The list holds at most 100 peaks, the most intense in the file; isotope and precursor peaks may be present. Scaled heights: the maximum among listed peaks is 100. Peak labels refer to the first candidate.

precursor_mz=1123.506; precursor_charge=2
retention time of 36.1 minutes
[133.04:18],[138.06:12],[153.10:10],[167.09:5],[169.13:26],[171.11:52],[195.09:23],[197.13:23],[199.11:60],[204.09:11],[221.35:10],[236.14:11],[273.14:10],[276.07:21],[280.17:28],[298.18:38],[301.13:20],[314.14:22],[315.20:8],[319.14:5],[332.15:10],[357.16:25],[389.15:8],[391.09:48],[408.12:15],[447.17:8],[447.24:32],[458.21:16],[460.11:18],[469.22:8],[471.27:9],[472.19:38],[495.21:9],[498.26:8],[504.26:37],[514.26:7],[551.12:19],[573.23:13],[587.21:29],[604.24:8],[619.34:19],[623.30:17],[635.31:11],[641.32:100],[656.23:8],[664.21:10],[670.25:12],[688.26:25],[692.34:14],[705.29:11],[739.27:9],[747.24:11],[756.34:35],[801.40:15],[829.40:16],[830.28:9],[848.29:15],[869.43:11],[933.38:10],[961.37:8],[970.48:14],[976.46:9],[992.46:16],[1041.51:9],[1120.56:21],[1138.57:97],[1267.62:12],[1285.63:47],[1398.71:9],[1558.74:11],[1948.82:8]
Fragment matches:
imm C(cam): 133.04
internal-HG-CO: 167.09
internal-PV-CO: 169.13
a2: 171.11
internal-HG: 195.09
internal-PV: 197.13
b2: 199.11
internal-HY-CO: 273.14
internal-C[Carbamidomethyl]D: 276.07
b3-H2O: 280.17
b3: 298.18
internal-HY: 301.13
internal-HGH: 332.15
internal-PVC[Carbamidomethyl]: 357.16
internal-DC[Carbamidomethyl]I: 389.15
internal-C[Carbamidomethyl]DD: 391.09
internal-DHGH: 447.17
y3: 447.24
b4: 458.21
internal-PVC[Carbamidomethyl]D: 472.19
internal-HGHY: 495.21
internal-PATID: 498.26
y4: 504.26
internal-C[Carbamidomethyl]DDC[Carbamidomethyl]: 551.12
b5: 573.23
internal-PVC[Carbamidomethyl]DD: 587.21
internal-PATIDH: 635.31
y5: 641.32
b6-H2O: 670.25
b6: 688.26
internal-PVC[Carbamidomethyl]DDC[Carbamidomethyl]: 747.24
y6: 756.34
b7-H2O: 830.28
b7: 848.29
y7: 869.43
a8: 933.38
b8: 961.37
y8: 970.48
y9: 1041.51
y10-H2O: 1120.56
y10: 1138.57
y11-H2O: 1267.62
y11: 1285.63
y12: 1398.71
y13: 1558.74
y16: 1948.82
Proposed peptides:
#1 TPVC[Carbamidomethyl]DDC[Carbamidomethyl]IFPATIDHGHYK (confident, 99%)
Modified residues: carbamidomethylation on C4 and carbamidomethylation on C7
Calculated mass: 2244.9932 Da
Bonds covered: 15 of 18
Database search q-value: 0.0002
Protein: Complement component 4 binding protein alpha (C4BPA, A0A3Q2HVB6)
Residues: 539-557
Taxon: Equus caballus
Measured neutral mass: 2244.997 Da
Residues the ladder does not order: T1-P2, H17-K19

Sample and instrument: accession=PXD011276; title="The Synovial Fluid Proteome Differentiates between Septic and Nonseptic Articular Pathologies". The analysed material came from Equus caballus. Sample details: material: synovial fluid; health: healthy; collection: post mortem, abattoir; extract: ProteoMiner low-abundance protein enrichment, on-bead tryptic digest. The peptides come from proteins digested with trypsin. The spectra were recorded on Q Exactive.